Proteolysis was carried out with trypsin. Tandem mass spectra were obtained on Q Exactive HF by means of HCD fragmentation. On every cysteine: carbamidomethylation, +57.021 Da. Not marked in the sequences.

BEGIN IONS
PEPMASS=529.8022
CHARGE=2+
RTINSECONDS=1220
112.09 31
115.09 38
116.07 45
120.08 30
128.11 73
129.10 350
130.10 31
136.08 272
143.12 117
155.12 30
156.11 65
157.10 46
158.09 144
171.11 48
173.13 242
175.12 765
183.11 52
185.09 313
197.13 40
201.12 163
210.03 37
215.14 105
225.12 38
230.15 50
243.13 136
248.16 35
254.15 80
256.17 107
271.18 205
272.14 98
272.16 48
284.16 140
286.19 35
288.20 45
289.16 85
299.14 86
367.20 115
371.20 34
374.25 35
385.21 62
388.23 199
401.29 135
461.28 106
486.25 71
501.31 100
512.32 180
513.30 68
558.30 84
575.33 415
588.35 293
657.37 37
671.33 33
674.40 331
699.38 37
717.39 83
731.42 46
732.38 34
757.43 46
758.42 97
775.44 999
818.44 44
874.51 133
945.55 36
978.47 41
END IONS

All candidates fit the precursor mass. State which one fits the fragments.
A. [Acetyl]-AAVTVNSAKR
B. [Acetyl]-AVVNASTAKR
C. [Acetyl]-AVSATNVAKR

Answer: A, [Acetyl]-AAVTVNSAKR. The matched b and y ions number 11 for A, 3 for B and 3 for C.

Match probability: 0.99
Annotation: 112.09: imm. R-NH3 | 143.12: internal-AV-CO | 157.10: a2 | 158.09: y1-NH3 | 171.11: internal-AV | 173.13: internal-VT-CO | 175.12: y1 | 183.11: internal-VT-H2O | 185.09: b2 | 201.12: internal-VT | 254.15: internal-AVT-H2O | 256.17: a3 | 272.16: internal-AVT | 284.16: b3 | 286.19: y2-NH3 | 367.20: b4-H2O | 374.25: y3 | 385.21: b4 | 461.28: y4 | 558.30: y5-NH3 | 575.33: y5 | 657.37: y6-NH3 | 674.40: y6 | 757.43: y7-H2O | 758.42: y7-NH3 | 775.44: y7 | 874.51: y8 | 945.55: y9